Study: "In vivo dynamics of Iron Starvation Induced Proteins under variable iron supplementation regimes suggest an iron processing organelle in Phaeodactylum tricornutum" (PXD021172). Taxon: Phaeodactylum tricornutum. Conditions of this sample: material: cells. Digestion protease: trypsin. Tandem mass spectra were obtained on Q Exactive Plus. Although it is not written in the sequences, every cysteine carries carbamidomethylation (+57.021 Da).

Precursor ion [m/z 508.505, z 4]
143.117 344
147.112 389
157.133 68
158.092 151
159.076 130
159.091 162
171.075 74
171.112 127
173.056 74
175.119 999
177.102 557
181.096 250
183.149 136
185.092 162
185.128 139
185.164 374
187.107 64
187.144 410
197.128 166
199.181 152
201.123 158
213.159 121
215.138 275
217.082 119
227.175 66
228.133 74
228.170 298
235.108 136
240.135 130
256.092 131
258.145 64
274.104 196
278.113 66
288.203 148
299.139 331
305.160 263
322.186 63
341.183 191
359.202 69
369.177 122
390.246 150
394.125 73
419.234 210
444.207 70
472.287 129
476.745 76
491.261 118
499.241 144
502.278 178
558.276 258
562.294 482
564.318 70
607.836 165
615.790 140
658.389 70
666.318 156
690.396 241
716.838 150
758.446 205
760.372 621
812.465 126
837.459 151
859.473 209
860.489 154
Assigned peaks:
175.119  y1 +R
390.246  y3 +SK
562.294  y5 +GD
690.396  y6 +K
837.459  y7 +F
419.234  y7^2
476.745  y8^2 +D
558.276  y9^2 +Y
615.790  y10^2 +D
666.318  y11^2 +T
716.838  y12^2 +T
173.056  b2 +GD
274.104  b3 +T
158.092  y1-NH3
256.092  b3-H2O
369.177  b4-H2O
394.125  internal-DYD
Top candidate: GDTIVLTTDYDFKGDSKR (prob. 99%)
Modifications: none; Molecular formula: C88H139N23O32; Calculated monoisotopic mass: 2029.9956 Da; Protein: Pyruvate kinase (PK4, Q2TSW7); Order not fixed by the main ion series: G1-D2, I4-L6, G14-D15, S16-K17